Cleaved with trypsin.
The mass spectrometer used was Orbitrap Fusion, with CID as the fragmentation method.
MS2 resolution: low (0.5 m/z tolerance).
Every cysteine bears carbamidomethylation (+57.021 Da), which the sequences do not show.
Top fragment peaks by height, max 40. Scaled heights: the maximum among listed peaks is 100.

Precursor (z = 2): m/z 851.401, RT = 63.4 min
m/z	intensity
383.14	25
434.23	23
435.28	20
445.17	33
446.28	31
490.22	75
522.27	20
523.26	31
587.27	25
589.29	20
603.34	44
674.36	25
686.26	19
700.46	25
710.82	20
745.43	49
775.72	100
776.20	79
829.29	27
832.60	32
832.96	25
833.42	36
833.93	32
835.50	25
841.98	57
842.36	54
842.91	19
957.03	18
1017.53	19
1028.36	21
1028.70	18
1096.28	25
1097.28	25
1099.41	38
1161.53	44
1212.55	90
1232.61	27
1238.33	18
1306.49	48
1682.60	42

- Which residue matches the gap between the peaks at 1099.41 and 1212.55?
  The separation is 113.14, consistent with leucine or isoleucine (L/I) at residue mass 113.08.

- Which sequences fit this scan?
  1. [Gln->pyro-Glu]-QAVTSAGSGSQAALDAER	99%

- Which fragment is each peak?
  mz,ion
383.14,b4+
490.22,y4+
523.26,b6-H2O+
603.34,y5+
674.36,y6+
710.82,y15++
745.43,y7+
829.29,b10+
841.98,precursor-H2O++
1017.53,y10+
1028.36,b12+
1099.41,b13+
1161.53,y12+
1212.55,b14+
1232.61,y13+